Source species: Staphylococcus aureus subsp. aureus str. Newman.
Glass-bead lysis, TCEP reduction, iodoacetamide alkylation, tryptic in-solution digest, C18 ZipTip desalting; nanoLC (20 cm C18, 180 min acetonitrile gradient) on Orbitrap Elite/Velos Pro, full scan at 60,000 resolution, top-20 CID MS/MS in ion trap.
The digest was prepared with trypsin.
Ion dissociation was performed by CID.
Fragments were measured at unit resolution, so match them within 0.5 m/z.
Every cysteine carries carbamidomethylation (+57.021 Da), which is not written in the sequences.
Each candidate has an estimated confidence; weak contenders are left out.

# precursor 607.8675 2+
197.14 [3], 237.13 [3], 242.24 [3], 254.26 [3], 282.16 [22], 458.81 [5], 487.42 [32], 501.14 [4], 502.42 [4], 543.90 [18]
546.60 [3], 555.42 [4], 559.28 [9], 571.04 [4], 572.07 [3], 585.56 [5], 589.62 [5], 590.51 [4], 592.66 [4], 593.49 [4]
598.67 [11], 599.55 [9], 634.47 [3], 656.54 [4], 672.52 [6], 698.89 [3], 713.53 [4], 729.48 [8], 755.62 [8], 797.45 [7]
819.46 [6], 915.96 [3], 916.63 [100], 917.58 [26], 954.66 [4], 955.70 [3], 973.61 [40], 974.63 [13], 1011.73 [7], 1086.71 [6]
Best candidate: not identified
Observed mass: 1213.720 Da